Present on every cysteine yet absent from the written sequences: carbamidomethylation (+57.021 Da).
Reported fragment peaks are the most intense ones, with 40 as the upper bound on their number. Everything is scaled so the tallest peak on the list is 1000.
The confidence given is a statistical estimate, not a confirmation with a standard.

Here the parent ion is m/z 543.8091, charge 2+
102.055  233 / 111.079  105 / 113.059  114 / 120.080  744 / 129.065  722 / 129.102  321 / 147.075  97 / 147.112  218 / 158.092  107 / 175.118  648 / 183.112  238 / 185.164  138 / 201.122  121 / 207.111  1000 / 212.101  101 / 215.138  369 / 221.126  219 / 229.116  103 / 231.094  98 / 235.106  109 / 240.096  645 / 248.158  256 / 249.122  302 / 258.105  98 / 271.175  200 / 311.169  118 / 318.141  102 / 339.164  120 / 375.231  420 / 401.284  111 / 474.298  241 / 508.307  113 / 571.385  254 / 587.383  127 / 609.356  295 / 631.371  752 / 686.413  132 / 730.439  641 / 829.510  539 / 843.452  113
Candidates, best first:
1. EQVVTELIR | 99%
Mods: none; Calculated monoisotopic mass: 1085.6081 Da; Precursor error: -4.1 ppm; Bond coverage: 5 of 8; Protein match: RNA helicase (hrpA, Q9RKJ4); Protein positions: 915-923; Organism: Streptomyces coelicolor; Order taken from the database: E1-Q2, T5-E6
Labelled peaks: [(175.12, "y1+"), (401.28, "y3+"), (631.37, "y5+"), (730.44, "y6+"), (829.51, "y7+"), (258.11, "b2+"), (158.09, "y1-NH3+"), (271.18, "y2-NH3+"), (240.10, "b2-H2O+"), (339.16, "b3-H2O+"), (102.06, "a1+")]

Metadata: Taxon: Streptomyces coelicolor A3(2). Sample conditions: strain: A3(2); material: 70S ribosome fraction; genotype: wild type; treatment: untreated. Proteins were proteolysed with trypsin. The instrument in this experiment was Q Exactive; ions were fragmented by HCD.